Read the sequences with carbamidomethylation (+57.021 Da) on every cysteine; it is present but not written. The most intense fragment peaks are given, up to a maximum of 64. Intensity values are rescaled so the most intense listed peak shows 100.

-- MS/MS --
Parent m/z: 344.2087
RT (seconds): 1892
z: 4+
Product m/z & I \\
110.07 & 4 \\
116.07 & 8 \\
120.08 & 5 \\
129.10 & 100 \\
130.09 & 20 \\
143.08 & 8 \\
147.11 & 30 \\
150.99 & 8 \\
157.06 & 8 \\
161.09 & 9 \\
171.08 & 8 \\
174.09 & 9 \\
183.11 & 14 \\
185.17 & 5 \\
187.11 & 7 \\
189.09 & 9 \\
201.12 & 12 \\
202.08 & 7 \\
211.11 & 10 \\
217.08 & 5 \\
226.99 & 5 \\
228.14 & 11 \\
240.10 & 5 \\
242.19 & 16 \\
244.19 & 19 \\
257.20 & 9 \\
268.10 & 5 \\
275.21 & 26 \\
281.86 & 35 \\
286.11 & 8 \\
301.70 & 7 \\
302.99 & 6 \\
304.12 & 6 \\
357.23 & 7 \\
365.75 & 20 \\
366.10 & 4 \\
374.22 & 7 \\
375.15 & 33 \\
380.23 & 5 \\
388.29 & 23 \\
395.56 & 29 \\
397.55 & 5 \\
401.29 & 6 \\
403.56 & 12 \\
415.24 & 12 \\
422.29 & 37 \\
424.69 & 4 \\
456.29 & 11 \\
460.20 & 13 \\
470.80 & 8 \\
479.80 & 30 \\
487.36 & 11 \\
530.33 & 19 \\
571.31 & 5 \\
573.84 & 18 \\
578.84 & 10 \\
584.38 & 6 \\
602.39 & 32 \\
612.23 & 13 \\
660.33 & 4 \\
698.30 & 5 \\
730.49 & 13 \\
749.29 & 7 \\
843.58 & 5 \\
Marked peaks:
147.11	y1 +K
275.21	y2 +K
388.29	y3 +I
487.36	y4 +V
244.19	y4^2+
602.39	y5 +D
301.70	y5^2+
730.49	y6 +K
365.75	y6^2+
843.58	y7 +L
422.29	y7^2+
281.86	y7^3+
479.80	y8^2+ +D
530.33	y9^2+ +T
573.84	y10^2+ +S
228.14	b2 +LN
129.10	y1-18
130.09	y1-17
257.20	y2-18
584.38	y5-18
470.80	y8-18^2+
211.11	b2-17
161.09	int ST-28
171.08	int ST-18
174.09	int NS-28
189.09	int ST
202.08	int NS
217.08	int TD
242.19	int LK
286.11	int STD-18
304.12	int STD
456.29	int LKDV
Possible peptides:
#1 LNSTDLKDVIKK, 0.99
Modifications: none | Monoisotopic mass: 1372.7926 Da | Explained intensity: 67% | Cleavages seen: 10 of 11 | Source protein: Cytoplasmic dynein 2 heavy chain 1 (DYNC2H1, Q8NCM8) | Location: 2602-2613 | Organism: Homo sapiens | Precursor neutral mass: 1372.806 Da | Residues whose order the peaks leave open: L1-N2

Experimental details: The sample is from Homo sapiens. Protease: trypsin. Fragmentation | HCD.